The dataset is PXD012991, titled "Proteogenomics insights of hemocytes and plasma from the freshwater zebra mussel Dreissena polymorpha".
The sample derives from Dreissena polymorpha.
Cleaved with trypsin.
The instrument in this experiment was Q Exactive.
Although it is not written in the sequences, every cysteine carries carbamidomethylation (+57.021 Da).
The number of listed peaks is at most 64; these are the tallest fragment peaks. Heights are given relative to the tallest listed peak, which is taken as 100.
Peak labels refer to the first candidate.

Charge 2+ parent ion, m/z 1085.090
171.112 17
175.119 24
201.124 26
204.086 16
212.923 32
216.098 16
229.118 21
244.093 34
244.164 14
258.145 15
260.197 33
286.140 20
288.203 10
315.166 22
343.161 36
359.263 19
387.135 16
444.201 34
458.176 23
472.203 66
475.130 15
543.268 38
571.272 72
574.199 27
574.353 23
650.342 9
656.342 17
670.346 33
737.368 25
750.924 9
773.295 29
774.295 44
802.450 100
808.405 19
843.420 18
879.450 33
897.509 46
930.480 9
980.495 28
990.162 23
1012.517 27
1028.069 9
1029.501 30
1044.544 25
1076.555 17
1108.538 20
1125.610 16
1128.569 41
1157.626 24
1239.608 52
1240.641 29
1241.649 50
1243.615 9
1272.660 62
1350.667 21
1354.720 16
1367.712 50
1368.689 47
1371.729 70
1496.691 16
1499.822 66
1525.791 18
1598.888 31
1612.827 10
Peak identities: int. LG at 171.112 | a2 at 201.124 | int. SQ at 216.098 | b2 at 229.118 | int. GGE at 244.093 | a3 at 258.145 | y2 at 260.197 | b3 at 286.140 | a4 at 315.166 | b4 at 343.161 | y3 at 359.263 | b5 at 472.203 | b6 at 571.272 | y5 at 574.353 | int. PMSQVL at 656.342 | b7 at 670.346 | y7 at 802.450 | b9 at 897.509 | b10 at 1012.517 | y9 at 1044.544 | prec-NH3++ at 1076.555 | b11 at 1125.610 | y10 at 1157.626 | y11 at 1272.660 | b13-NH3 at 1350.667 | y12-NH3 at 1354.720 | b13 at 1367.712 | y12 at 1371.729 | y13 at 1499.822 | y14 at 1598.888
Proposed sequence: DLGGEVVKVDLNQPMSQVLK
Conf.: probable
Modifications: none | Matched intensity: 56% | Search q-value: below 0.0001 | Residues whose order the peaks leave open: D1-L2, N12-Q13, P14-M15, S16-Q17, L19-K20